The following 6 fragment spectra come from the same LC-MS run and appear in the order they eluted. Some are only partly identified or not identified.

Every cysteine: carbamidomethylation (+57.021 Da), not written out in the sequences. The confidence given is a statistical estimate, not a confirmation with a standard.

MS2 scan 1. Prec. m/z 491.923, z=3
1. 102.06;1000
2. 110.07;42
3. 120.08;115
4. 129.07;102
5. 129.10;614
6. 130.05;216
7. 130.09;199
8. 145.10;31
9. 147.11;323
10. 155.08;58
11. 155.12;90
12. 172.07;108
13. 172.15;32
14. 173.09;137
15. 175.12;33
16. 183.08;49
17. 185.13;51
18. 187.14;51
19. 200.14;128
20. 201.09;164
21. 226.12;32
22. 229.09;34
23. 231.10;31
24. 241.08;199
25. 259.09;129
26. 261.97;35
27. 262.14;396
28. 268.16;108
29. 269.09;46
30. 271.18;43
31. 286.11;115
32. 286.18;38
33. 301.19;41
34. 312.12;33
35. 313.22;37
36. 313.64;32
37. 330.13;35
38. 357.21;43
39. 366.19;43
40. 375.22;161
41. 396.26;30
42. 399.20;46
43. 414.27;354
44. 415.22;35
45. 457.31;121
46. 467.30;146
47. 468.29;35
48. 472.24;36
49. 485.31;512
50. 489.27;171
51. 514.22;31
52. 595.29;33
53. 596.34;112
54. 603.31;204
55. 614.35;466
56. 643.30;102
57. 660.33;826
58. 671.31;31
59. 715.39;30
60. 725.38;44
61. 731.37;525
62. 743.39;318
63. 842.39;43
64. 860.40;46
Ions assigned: E immonium = 102.06; AG internal = 129.07; y1-H2O = 129.10; y1-NH3 = 130.09; AT-CO internal = 145.10; y1 = 147.11; AT-H2O internal = 155.08; GN internal = 172.07; a2 = 172.15; AT internal = 173.09; AE-H2O internal = 183.08; LA internal = 185.13; b2 = 200.14; AE internal = 201.09; NN internal = 229.09; EE-CO internal = 231.10; EE-H2O internal = 241.08; EE internal = 259.09; y2 = 262.14; ATL-H2O internal = 268.16; GNN internal = 286.11; ATL internal = 286.18; b3 = 301.19; AEE-H2O internal = 312.12; AEE internal = 330.13; y3-H2O = 357.21; y7++ = 366.19; y3 = 375.22; b4-H2O = 396.26; GNNL internal = 399.20; b4 = 414.27; TLAE internal = 415.22; a5 = 457.31; b5-H2O = 467.30; y4-NH3 = 472.24; b5 = 485.31; y4 = 489.27; b6-H2O = 596.34; y5 = 603.31; b6 = 614.35; y6-NH3 = 643.30; y6 = 660.33; a7 = 715.39; b7-H2O = 725.38; y7 = 731.37; b7 = 743.39; y8 = 860.40
Proposed sequence: KATLAEEAGNNLDK
Match confidence: moderate
Precursor neutral mass: 1472.747 Da

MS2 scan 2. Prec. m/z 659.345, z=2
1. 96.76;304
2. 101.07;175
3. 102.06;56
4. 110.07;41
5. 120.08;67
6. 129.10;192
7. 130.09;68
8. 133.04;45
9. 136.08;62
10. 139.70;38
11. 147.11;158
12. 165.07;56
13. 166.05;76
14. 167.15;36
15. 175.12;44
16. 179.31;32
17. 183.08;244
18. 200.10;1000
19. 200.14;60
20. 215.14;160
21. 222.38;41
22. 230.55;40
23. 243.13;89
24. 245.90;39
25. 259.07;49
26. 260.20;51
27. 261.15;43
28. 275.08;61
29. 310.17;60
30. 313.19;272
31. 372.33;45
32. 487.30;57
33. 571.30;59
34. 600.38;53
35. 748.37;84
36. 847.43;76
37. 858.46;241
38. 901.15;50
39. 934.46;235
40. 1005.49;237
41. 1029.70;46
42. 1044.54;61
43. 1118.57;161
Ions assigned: Q immonium = 101.07; y1-H2O = 129.10; y1-NH3 = 130.09; C(cam) immonium = 133.04; y1 = 147.11; b2-NH3 = 183.08; b2 = 200.10; y2 = 260.20; b3 = 313.19; y5-NH3 = 571.30; y6 = 748.37; y7 = 847.43; y8 = 934.46; y9 = 1005.49; y10 = 1118.57
Proposed sequence: AQLASVCN(deam)NVIK
Match confidence: weak
Lower-ranked matches: AQLASVCNN(deam)VIK [weak]
Protein: Calcium-transporting ATPase (TRIADDRAFT_28963, B3S4L8)
Precursor neutral mass: 1316.675 Da

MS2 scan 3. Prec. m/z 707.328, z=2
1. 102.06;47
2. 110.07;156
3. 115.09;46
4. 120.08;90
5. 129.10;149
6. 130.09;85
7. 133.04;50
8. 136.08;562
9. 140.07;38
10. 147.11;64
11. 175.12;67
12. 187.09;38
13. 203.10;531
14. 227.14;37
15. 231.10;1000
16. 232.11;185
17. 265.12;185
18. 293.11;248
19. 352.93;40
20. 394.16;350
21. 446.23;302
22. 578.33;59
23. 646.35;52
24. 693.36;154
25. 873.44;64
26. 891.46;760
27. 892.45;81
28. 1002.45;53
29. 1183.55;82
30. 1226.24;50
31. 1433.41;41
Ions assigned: E immonium = 102.06; F immonium = 120.08; y1-H2O = 129.10; y1-NH3 = 130.09; Y immonium = 136.08; y1 = 147.11; a2 = 203.10; b2 = 231.10; EY-CO internal = 265.12; EY internal = 293.11; b3 = 394.16; y8++ = 446.23; y5 = 578.33; y6 = 693.36; y8-H2O = 873.44; y8 = 891.46
Proposed sequence: TEYEPTN(deam)GFNIK
Match confidence: very strong
Molecular formula: C63H92N14O23
Matched intensity: 82%
Protein: Uncharacterized protein (TRIADDRAFT_60766, B3S8W4)
Precursor neutral mass: 1412.641 Da

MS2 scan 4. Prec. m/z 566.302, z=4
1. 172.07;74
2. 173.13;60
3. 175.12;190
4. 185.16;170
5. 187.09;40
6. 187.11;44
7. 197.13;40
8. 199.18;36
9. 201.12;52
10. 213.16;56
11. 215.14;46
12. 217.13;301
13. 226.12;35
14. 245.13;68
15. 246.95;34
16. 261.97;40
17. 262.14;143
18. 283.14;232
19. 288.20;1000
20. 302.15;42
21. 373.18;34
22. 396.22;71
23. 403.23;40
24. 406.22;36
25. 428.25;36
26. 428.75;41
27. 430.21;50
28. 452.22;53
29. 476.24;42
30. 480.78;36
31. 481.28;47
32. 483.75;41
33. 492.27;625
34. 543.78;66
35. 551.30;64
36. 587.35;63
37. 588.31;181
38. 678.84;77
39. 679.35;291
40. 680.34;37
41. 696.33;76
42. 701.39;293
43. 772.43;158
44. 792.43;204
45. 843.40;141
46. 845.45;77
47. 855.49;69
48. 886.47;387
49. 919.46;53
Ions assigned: a2 = 173.13; b2 = 201.12; y2 = 262.14; b4 = 452.22; y4 = 476.24; y10++ = 543.78; b5 = 551.30; y13++ = 678.84; b6 = 679.35; b7 = 792.43
Proposed sequence: SINHVQLLGNVGNDPVKVDDK selected as M+1
Match confidence: strong
Molecular formula: C97H161N29O33
Matched intensity: 17%
Protein: Single-stranded DNA-binding protein (TRIADDRAFT_61842, B3SC42)
Precursor neutral mass: 2261.179 Da (M+1 peak)

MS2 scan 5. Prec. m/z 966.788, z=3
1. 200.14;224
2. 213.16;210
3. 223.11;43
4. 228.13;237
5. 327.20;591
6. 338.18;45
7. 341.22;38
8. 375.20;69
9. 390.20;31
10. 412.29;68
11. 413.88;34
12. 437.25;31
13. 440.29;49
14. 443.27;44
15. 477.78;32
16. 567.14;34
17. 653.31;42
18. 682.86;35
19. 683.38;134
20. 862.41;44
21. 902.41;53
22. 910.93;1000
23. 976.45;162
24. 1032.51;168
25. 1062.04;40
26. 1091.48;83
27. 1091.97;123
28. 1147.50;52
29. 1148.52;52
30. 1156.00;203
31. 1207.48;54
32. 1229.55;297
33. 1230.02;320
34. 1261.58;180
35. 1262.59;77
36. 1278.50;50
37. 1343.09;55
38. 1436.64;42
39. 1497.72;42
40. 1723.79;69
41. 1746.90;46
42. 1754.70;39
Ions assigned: LN-CO internal = 200.14; b2 = 213.16; LN internal = 228.13; b3 = 327.20; y2 = 338.18; LNL internal = 341.22; NLF internal = 375.20; LFE internal = 390.20; a4 = 412.29; y3 = 437.25; b4 = 440.29; y5 = 683.38; y14++ = 862.41; y15-NH3++ = 902.41; y15++ = 910.93; y16++ = 976.45; y8 = 1032.51; y18++ = 1091.48; y18++ 13C = 1091.97; y19-NH3++ = 1147.50; b20-H2O++ = 1148.52; y19++ = 1156.00; y20++ = 1229.55; y10 = 1261.58; y22++ = 1343.09; y12 = 1497.72; y14 = 1723.79
Proposed sequence: VLNLFEDDMPPEHVNDYADVFVYR selected as M+1
Match confidence: very strong
Molecular formula: C132H189N31O41S
Matched intensity: 82%
Protein: JmjC domain-containing protein (TRIADDRAFT_64017, B3RZL6)
Precursor neutral mass: 2897.342 Da (M+1 peak)

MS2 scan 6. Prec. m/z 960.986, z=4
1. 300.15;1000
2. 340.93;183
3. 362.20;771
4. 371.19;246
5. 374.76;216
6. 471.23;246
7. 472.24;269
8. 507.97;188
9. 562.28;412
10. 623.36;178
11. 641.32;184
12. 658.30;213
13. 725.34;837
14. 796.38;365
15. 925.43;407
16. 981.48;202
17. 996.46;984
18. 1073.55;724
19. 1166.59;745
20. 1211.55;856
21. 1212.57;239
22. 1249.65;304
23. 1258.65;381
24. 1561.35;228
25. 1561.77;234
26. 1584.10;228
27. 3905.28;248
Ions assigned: b3 = 300.15; y3 = 362.20; b4 = 371.19; b5 = 472.24; y5 = 562.28; b7 = 658.30; y6 = 725.34; y7 = 796.38; y8 = 925.43; y18-NH3++ = 981.48; y9 = 996.46; b22++ = 1166.59; y11 = 1211.55; b24-H2O++ = 1249.65; b24++ = 1258.65
Proposed sequence: DALATDAIPLFHTSHGLTPMLEIALSQAEAYAESQK selected as M+1
Match confidence: strong
Molecular formula: C170H267N43O56S
Matched intensity: 72%
Protein: MPN domain-containing protein (TRIADDRAFT_29978, B3S6U6)
Precursor neutral mass: 3839.915 Da (M+1 peak)

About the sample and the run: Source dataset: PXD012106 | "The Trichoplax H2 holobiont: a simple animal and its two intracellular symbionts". Origin (species): Trichoplax sp. H2. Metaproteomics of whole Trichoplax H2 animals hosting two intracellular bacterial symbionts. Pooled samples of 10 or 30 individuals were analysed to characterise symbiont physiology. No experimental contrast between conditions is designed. Recorded for this sample: material: whole animals. Enzyme: trypsin. Fragmentation was carried out by HCD, with Q Exactive as the instrument.